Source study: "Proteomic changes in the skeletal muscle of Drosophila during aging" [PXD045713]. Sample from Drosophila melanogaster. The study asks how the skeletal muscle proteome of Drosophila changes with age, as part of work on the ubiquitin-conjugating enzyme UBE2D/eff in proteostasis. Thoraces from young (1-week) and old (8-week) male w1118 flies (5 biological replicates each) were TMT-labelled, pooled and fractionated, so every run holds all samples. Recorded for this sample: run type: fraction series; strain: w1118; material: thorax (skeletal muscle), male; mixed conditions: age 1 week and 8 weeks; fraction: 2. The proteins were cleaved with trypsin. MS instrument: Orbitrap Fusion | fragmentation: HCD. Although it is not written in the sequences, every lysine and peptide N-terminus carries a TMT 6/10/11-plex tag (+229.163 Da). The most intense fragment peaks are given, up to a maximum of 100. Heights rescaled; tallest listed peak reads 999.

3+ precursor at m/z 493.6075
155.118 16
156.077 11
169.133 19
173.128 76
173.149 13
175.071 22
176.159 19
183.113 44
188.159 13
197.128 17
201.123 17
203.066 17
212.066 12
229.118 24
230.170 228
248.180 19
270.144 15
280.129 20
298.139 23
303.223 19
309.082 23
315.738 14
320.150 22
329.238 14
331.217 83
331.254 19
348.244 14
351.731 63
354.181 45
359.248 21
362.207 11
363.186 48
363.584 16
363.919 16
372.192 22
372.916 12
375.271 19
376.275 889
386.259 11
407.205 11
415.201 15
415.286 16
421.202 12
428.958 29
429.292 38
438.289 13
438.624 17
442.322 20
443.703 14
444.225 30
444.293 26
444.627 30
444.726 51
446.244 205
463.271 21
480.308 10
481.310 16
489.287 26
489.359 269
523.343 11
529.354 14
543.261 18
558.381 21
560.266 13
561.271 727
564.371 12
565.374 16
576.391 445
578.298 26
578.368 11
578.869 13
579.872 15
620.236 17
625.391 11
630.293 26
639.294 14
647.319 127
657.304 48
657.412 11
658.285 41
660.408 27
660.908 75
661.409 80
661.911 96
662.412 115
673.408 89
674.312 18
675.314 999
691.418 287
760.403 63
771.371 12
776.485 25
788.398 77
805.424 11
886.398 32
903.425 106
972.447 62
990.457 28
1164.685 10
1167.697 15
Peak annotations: internal SL-CO = 173.13, internal DS-CO = 175.07, internal SL-H2O = 183.11, internal SL = 201.12, internal DS = 203.07, internal LD = 229.12, tag ion = 230.17, a1 = 303.22, b1 = 331.22, y1-NH3 = 359.25, y1 = 376.28, b2 = 446.24, y2 = 489.36, b3-H2O = 543.26, y3-H2O = 558.38, b3 = 561.27, y3 = 576.39, a4 = 647.32, b4-H2O = 657.30, b4-NH3 = 658.29, y4-H2O = 673.41, b4 = 675.31, y4 = 691.42, a5 = 760.40, b5-NH3 = 771.37, b5 = 788.40, b6-NH3 = 886.40, b6 = 903.43, b7-H2O = 972.45, b7 = 990.46
Rank 1: TDDNLDSLK (0.99)
Elemental formula: C57[13C]8H109N13[15N]2O23 | Calculated mass: 1477.8030 Da | Precursor error: -1.6 ppm | Share of listed intensity explained: 76% | Bonds covered: 8 of 8 | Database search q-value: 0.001 | Measured neutral mass: 1477.801 Da